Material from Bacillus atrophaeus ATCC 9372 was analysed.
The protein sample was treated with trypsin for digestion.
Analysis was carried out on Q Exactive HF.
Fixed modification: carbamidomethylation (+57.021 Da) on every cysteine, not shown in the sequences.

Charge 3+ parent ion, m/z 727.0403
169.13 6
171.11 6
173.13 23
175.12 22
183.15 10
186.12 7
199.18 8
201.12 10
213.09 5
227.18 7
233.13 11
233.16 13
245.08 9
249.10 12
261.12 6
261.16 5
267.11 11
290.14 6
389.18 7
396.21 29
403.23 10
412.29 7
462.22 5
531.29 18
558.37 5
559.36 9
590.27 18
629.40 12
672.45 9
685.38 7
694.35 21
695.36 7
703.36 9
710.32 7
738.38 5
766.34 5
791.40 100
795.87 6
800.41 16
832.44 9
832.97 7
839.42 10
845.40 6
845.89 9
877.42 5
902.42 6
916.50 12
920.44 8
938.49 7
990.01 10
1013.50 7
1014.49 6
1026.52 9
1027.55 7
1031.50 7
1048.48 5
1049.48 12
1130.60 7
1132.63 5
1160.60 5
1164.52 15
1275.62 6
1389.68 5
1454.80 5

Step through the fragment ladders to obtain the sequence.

The neutral mass of the precursor (m/z 727.0403, 3+) is 2178.099 Da.

The y ladder begins at 19.018 (water plus a proton) and is read from the C-terminus:
y1 175.12: +156.10 = R
y2 290.14: +115.02 = D
y3 403.23: +113.09 = L/I
y4 531.29: +128.06 = Q
y5 694.35: +163.06 = Y
y6 791.40: +97.05 = P
y7 920.44: +129.04 = E
y8 1049.48: +129.04 = E
y9 1164.52: +115.04 = D
From the final y ion to the whole peptide (MH+): 1014.59 = a gap, not read here

The b series goes from the N-terminus, and its starting value is a proton (1.007):
b2 186.12: +185.11 = perhaps G + K (order unknown)
b4 412.29: +226.17 = a mass that would fit L/I + L/I
b5 559.36: +147.07 = F
b6 672.45: +113.09 = L/I
b 1130.60: +458.15 = a gap, not read here

Joining the ladders at b 672.45 and y 1164.52: 343.14 = a gap, not read here

Putting the steps together: <gap 185.11><gap 226.17>FL<gap 343.14>DEEPYQLDR. This is not a full sequence. L is written for L/I.

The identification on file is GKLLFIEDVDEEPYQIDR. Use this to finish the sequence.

185.11 = GK (calculated 185.116)
226.17 = LL (calculated 226.168)
343.14 = EDV (calculated 343.138)
The whole peptide comes to 2178.084 Da, against 2178.099 measured.

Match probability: 90%
Peak labels:
m/z 175.12: y1
m/z 186.12: b2
m/z 199.18: int LL-CO
m/z 227.18: int LL
m/z 233.13: int PY-CO
m/z 233.16: int LF-CO
m/z 245.08: int ED
m/z 261.12: int PY
m/z 261.16: int LF
m/z 290.14: y2
m/z 389.18: int PYQ
m/z 396.21: y6^2
m/z 403.23: y3
m/z 412.29: b4
m/z 531.29: y4
m/z 559.36: b5
m/z 672.45: b6
m/z 694.35: y5
m/z 791.40: y6
m/z 902.42: y7-H2O
m/z 916.50: b8
m/z 920.44: y7
m/z 1049.48: y8
m/z 1130.60: b10
m/z 1164.52: y9